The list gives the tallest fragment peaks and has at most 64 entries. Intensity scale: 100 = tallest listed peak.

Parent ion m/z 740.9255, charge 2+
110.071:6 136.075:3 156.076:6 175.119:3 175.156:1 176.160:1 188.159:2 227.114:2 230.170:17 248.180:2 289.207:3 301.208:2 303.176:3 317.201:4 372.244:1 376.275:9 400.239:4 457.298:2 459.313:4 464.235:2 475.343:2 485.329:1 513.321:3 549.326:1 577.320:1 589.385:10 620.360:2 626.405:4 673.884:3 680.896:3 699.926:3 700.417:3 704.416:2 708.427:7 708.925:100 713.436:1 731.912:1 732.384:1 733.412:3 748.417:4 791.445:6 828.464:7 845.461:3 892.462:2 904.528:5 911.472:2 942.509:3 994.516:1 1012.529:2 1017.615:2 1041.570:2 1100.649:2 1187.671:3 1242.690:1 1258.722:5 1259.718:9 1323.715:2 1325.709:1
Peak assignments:
y1: 376.275
y2: 475.343
y3: 589.385
y4: 704.416
y5: 791.445
y6: 904.528
y7: 1017.615
b1: 317.201
b2: 464.235
b3: 577.320
b6: 892.462
y8-CH4SO: 1100.649
b2-CH4SO: 400.239
b3-CH4SO: 513.321
b4-CH4SO: 626.405
b5-CH4SO: 713.436
b6-CH4SO: 828.464
b7-CH4SO: 942.509
b8-CH4SO: 1041.570
a1: 289.207
a3: 549.326
prec-CH4SO++: 708.925
prec-H2O++: 731.912
whole tag: 230.170
Hits:
#1 [TMT6plex]-SM[Oxidation]ILSDNVK[TMT6plex], 99%
Formula: C58[13C]8H115N13[15N]2O20S; Theoretical neutral mass: 1479.8373 Da; Explained intensity: 66%; Bonds covered: 8 of 8; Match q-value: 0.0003

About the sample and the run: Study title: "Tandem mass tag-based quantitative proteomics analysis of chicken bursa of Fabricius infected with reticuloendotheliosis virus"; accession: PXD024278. The sample under study is from Gallus gallus. Recorded for this sample: strain: specific-pathogen-free chicken; material: bursa of Fabricius; fraction: 5. Protein cleavage by trypsin. Instrument: Q Exactive Plus; fragmentation: HCD.